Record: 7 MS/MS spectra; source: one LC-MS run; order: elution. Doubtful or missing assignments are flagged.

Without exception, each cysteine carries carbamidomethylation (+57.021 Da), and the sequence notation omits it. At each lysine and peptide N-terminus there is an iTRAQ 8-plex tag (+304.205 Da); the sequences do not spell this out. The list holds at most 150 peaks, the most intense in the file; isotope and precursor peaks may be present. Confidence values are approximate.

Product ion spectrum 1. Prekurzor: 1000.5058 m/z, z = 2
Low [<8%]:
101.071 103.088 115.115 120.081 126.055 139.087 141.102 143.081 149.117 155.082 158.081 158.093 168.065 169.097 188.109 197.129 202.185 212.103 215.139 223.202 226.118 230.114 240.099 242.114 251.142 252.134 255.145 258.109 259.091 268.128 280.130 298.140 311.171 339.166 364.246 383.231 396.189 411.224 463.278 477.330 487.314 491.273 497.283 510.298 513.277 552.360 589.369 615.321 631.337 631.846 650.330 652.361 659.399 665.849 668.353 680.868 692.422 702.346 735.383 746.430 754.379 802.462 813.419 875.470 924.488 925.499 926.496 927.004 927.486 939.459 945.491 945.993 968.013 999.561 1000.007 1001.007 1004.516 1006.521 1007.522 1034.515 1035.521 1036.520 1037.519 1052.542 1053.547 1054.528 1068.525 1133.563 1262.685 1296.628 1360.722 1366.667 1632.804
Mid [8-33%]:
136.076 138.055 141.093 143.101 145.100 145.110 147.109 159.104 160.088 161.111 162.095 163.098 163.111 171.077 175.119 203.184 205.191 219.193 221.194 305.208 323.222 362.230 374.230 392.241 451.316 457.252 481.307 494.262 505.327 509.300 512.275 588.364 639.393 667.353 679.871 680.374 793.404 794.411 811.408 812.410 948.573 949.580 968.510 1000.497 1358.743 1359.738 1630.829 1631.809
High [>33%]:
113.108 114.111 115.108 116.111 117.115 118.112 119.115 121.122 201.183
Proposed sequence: SLM(ox)ASEEEYSTK as its M+1 isotope 0.85
Share of listed intensity explained: 41%
Fragment annotation: 113.108 -> tag reporter, 114.111 -> tag reporter, 115.108 -> tag reporter, 115.115 -> tag reporter, 116.111 -> tag reporter, 117.115 -> tag reporter, 118.112 -> tag reporter, 119.115 -> tag reporter, 121.122 -> tag reporter, 136.076 -> imm. Y, 305.208 -> tag ion, 364.246 -> a1, 392.241 -> b1, 451.316 -> y1, 477.330 -> a2, 487.314 -> b2-H2O, 505.327 -> b2, 552.360 -> y2, 588.364 -> b3-CH4SO, 589.369 -> b3-CH4SO 13C, 639.393 -> y3, 652.361 -> b3, 659.399 -> b4-CH4SO, 746.430 -> b5-CH4SO, 802.462 -> y4, 875.470 -> b6-CH4SO, 939.459 -> b6, 1000.007 -> prec++, 1004.516 -> b7-CH4SO, 1068.525 -> b7

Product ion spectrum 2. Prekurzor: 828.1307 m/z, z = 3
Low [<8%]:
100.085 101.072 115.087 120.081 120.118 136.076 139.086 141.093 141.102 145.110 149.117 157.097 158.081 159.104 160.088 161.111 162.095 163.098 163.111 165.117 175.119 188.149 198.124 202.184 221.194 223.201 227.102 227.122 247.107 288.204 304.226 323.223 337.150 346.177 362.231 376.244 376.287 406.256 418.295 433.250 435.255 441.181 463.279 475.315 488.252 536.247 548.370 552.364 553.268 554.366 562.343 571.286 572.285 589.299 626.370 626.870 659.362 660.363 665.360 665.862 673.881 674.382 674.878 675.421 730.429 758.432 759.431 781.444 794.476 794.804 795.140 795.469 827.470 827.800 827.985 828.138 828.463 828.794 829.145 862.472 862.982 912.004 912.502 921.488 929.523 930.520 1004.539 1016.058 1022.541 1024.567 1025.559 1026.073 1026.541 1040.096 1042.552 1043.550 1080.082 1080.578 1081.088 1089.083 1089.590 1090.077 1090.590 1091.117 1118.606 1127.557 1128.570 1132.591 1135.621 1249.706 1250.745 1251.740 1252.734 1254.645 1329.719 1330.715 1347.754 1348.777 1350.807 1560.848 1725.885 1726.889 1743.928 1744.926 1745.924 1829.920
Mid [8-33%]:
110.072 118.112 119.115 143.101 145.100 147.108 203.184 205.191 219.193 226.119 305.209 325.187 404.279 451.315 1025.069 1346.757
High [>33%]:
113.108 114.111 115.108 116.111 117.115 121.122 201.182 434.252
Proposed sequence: EPQVYTLPPSRDELTK as its M+1 isotope 0.99
Share of listed intensity explained: 58%
Fragment annotation: 101.072 -> imm. Q, 113.108 -> tag reporter, 114.111 -> tag reporter, 115.108 -> tag reporter, 116.111 -> tag reporter, 117.115 -> tag reporter, 118.112 -> tag reporter, 119.115 -> tag reporter, 120.118 -> tag reporter, 121.122 -> tag reporter, 136.076 -> imm. Y, 305.209 -> tag ion, 325.187 -> internal PQV, 406.256 -> a1, 434.252 -> b1, 435.255 -> b1 13C, 451.315 -> y1, 488.252 -> internal PQVY, 552.364 -> y2, 553.268 -> internal PPSRD, 589.299 -> internal PQVYT, 659.362 -> b3, 660.363 -> b3 13C, 665.360 -> y9-NH3++, 665.862 -> y9-NH3++ 13C, 673.881 -> y9++, 674.382 -> y9++ 13C, 674.878 -> y9++ 13C2, 730.429 -> y10++, 758.432 -> b4, 759.431 -> b4 13C, 794.476 -> y4, 862.472 -> y12++, 912.004 -> y13++, 912.502 -> y13++ 13C, 921.488 -> b5, 1004.539 -> b6-H2O, 1016.058 -> y15-NH3++, 1022.541 -> b6, 1024.567 -> y15++, 1025.069 -> y15++ 13C, 1118.606 -> b7-NH3, 1135.621 -> b7, 1249.706 -> y8, 1329.719 -> b9, 1330.715 -> b9 13C, 1346.757 -> y9, 1347.754 -> y9 13C

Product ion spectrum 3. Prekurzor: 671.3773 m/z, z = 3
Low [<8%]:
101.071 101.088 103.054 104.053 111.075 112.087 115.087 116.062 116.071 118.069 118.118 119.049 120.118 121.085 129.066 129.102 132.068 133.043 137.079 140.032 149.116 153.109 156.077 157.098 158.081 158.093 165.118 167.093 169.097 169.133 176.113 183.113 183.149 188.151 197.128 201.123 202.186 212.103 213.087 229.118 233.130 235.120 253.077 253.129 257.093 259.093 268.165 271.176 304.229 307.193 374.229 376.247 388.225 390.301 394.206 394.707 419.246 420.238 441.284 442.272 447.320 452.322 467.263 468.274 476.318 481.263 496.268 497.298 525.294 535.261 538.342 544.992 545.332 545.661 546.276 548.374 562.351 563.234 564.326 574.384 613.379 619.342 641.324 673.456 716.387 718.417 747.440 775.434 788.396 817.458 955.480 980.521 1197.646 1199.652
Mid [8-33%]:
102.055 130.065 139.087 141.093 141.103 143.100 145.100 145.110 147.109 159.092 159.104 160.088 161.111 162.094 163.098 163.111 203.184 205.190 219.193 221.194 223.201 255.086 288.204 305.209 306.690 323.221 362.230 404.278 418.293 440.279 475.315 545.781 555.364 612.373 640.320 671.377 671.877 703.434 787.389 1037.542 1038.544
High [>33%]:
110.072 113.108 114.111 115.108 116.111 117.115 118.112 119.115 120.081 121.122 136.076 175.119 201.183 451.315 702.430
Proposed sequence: GIHYWEVELQK as its M+2 isotope 0.80; GIHYWEVELQ(deam)K as its M+1 isotope 0.20
Fragment annotation for the first candidate: 101.071 -> imm. Q, 102.055 -> imm. E, 110.072 -> imm. H, 111.075 -> imm. H 13C, 113.108 -> tag reporter, 114.111 -> tag reporter, 115.108 -> tag reporter, 116.111 -> tag reporter, 117.115 -> tag reporter, 118.112 -> tag reporter, 118.118 -> tag reporter, 119.115 -> tag reporter, 120.118 -> tag reporter, 121.122 -> tag reporter, 136.076 -> imm. Y, 137.079 -> imm. Y 13C, 159.092 -> imm. W, 305.209 -> tag ion, 306.690 -> b3++, 307.193 -> b3++ 13C, 362.230 -> b1, 388.225 -> b4++, 447.320 -> a2, 451.315 -> y1, 452.322 -> y1 13C, 475.315 -> b2, 476.318 -> b2 13C, 481.263 -> b5++, 545.781 -> b6++, 562.351 -> y2-NH3, 612.373 -> b3, 613.379 -> b3 13C, 747.440 -> a4, 775.434 -> b4

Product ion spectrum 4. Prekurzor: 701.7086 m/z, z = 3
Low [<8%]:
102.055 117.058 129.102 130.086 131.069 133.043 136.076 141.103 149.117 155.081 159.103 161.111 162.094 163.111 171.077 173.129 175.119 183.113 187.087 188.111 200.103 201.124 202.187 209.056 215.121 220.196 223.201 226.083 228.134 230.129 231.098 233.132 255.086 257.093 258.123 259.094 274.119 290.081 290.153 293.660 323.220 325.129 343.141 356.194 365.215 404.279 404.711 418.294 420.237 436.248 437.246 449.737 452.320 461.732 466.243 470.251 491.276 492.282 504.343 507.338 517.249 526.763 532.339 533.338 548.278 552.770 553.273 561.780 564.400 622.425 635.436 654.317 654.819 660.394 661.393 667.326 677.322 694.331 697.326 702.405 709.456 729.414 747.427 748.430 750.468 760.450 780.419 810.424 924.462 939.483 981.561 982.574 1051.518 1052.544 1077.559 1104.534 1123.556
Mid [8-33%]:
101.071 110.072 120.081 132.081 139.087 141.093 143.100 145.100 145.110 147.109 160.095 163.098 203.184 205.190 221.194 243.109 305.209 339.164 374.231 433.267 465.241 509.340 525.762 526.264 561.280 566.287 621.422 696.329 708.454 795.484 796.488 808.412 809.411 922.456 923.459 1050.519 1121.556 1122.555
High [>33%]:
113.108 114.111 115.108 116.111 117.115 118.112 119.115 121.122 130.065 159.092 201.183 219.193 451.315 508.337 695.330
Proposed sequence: CTELNQAWSSLGK as its M+1 isotope 0.99
Share of listed intensity explained: 60%
Fragment annotation: 101.071 -> imm. Q, 102.055 -> imm. E, 113.108 -> tag reporter, 114.111 -> tag reporter, 115.108 -> tag reporter, 116.111 -> tag reporter, 117.115 -> tag reporter, 118.112 -> tag reporter, 119.115 -> tag reporter, 121.122 -> tag reporter, 133.043 -> imm. C(cam), 159.092 -> imm. W, 160.095 -> imm. W 13C, 173.129 -> internal SL-CO, 183.113 -> internal SL-H2O, 200.103 -> internal QA, 201.124 -> internal SL, 228.134 -> internal LN, 230.129 -> internal AW-CO, 231.098 -> internal TE, 243.109 -> internal NQ, 258.123 -> internal AW, 274.119 -> internal WS, 305.209 -> tag ion, 437.246 -> a1, 451.315 -> y1, 452.320 -> y1 13C, 465.241 -> b1, 466.243 -> b1 13C, 508.337 -> y2, 509.340 -> y2 13C, 548.278 -> b2-H2O, 566.287 -> b2, 621.422 -> y3, 622.425 -> y3 13C, 677.322 -> b3-H2O, 695.330 -> b3, 696.329 -> b3 13C, 708.454 -> y4, 709.456 -> y4 13C, 780.419 -> a4, 795.484 -> y5, 796.488 -> y5 13C, 808.412 -> b4, 809.411 -> b4 13C, 922.456 -> b5, 923.459 -> b5 13C, 924.462 -> b5 13C2, 981.561 -> y6, 1050.519 -> b6, 1051.518 -> b6 13C, 1104.534 -> b7-NH3, 1121.556 -> b7, 1122.555 -> b7 13C, 1123.556 -> b7 13C2

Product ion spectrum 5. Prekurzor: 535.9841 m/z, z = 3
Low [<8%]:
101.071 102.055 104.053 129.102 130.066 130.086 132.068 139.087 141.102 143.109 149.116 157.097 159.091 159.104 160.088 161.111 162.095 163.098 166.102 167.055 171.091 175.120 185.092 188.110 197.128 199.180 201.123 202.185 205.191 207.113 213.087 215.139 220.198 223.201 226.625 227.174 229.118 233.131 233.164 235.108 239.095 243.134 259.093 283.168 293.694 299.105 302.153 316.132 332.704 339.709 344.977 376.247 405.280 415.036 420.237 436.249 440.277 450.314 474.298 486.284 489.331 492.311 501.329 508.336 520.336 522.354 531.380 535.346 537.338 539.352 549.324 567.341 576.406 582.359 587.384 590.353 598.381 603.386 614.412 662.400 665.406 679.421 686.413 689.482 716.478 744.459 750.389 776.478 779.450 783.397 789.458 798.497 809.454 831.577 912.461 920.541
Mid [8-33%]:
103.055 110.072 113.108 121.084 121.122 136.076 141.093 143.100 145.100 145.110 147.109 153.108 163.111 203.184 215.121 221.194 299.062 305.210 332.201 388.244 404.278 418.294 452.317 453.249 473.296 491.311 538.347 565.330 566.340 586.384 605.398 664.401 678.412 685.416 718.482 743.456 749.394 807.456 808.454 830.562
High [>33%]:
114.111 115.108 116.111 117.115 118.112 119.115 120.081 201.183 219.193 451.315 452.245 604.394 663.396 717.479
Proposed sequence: M(ox)ILELFSK as its M+1 isotope 0.90
Share of listed intensity explained: 39%
Fragment annotation: 102.055 -> imm. E, 104.053 -> imm. M, 113.108 -> tag reporter, 114.111 -> tag reporter, 115.108 -> tag reporter, 116.111 -> tag reporter, 117.115 -> tag reporter, 118.112 -> tag reporter, 119.115 -> tag reporter, 121.122 -> tag reporter, 305.210 -> tag ion, 451.315 -> y1, 452.245 -> b1, 452.317 -> y1 13C, 453.249 -> b1 13C, 501.329 -> b2-CH4SO, 520.336 -> y2-H2O, 538.347 -> y2, 539.352 -> y2 13C, 565.330 -> b2, 614.412 -> b3-CH4SO, 678.412 -> b3, 679.421 -> b3 13C, 685.416 -> y3, 743.456 -> b4-CH4SO, 744.459 -> b4-CH4SO 13C, 798.497 -> y4, 807.456 -> b4, 808.454 -> b4 13C, 809.454 -> b4 13C2, 920.541 -> b5

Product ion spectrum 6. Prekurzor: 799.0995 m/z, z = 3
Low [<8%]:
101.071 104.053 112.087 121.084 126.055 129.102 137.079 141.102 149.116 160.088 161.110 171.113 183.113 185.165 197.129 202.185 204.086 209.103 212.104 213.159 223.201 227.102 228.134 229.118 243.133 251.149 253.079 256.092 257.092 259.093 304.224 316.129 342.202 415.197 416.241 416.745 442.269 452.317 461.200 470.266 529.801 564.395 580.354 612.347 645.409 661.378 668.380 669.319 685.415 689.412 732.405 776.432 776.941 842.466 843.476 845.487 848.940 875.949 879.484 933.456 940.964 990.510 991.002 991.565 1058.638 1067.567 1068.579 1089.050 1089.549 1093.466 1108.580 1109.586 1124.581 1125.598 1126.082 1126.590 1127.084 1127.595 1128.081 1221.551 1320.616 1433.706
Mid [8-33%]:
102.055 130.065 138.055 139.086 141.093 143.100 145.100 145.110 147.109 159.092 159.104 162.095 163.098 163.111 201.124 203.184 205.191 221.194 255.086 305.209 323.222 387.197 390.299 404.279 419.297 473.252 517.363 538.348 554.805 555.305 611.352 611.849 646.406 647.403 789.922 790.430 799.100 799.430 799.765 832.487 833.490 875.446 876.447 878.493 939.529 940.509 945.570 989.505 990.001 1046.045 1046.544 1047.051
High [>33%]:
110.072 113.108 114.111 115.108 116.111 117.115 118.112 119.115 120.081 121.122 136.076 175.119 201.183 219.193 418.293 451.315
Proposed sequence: LVEWIIVQCGPD(-h2o)VGRPDR 0.35
Fragment annotation: 101.071 -> imm. Q, 102.055 -> imm. E, 112.087 -> imm. R-NH3, 113.108 -> tag reporter, 114.111 -> tag reporter, 115.108 -> tag reporter, 116.111 -> tag reporter, 117.115 -> tag reporter, 118.112 -> tag reporter, 119.115 -> tag reporter, 121.122 -> tag reporter, 159.092 -> imm. W, 175.119 -> y1, 305.209 -> tag ion, 387.197 -> y3, 390.299 -> a1, 415.197 -> internal VEW, 418.293 -> b1, 419.297 -> b1 13C, 517.363 -> b2, 646.406 -> b3, 647.403 -> b3 13C, 669.319 -> y12++, 799.100 -> prec+++, 799.430 -> prec+++ 13C, 799.765 -> prec+++ 13C2, 832.487 -> b4, 833.490 -> b4 13C, 875.446 -> y15++, 875.949 -> y15++ 13C, 876.447 -> y15++ 13C2, 933.456 -> y9-NH3, 945.570 -> b5, 989.505 -> y17++, 990.001 -> y17++ 13C, 990.510 -> y17++ 13C2, 1058.638 -> b6, 1093.466 -> y10-NH3, 1221.551 -> y11-NH3, 1320.616 -> y12-NH3, 1433.706 -> y13-NH3

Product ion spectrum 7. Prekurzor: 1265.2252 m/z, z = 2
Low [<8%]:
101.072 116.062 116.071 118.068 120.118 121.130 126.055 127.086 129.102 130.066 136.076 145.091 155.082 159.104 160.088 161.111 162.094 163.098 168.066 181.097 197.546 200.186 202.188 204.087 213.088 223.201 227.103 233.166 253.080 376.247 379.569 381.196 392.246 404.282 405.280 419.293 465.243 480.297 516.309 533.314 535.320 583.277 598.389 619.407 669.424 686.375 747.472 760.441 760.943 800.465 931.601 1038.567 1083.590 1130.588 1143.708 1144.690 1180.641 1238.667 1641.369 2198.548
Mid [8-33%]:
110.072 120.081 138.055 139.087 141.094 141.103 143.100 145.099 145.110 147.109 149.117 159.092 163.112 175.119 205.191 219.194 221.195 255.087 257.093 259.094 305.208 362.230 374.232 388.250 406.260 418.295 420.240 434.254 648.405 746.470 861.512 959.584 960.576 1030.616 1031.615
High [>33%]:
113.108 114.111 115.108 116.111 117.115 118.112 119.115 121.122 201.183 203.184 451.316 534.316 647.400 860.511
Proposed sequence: TQLVNVAIFGPPWMAFK as its M+2 isotope 0.99
Share of listed intensity explained: 59%
Fragment annotation: 101.072 -> imm. Q, 113.108 -> tag reporter, 114.111 -> tag reporter, 115.108 -> tag reporter, 116.111 -> tag reporter, 117.115 -> tag reporter, 118.112 -> tag reporter, 119.115 -> tag reporter, 120.118 -> tag reporter, 121.122 -> tag reporter, 159.092 -> imm. W, 406.260 -> b1, 451.316 -> y1, 516.309 -> b2-H2O, 534.316 -> b2, 535.320 -> b2 13C, 598.389 -> y2, 619.407 -> a3, 647.400 -> b3, 648.405 -> b3 13C, 669.424 -> y3, 746.470 -> b4, 747.472 -> b4 13C, 800.465 -> y4, 860.511 -> b5, 861.512 -> b5 13C, 959.584 -> b6, 1030.616 -> b7, 1031.615 -> b7 13C, 1083.590 -> y6, 1143.708 -> b8, 1180.641 -> y7

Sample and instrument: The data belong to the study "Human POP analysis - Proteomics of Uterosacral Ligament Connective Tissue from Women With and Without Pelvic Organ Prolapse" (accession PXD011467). Biological source: Homo sapiens. The sample: material: uterosacral ligament connective tissue. The sample was digested using trypsin. Tandem mass spectra were obtained on Q Exactive.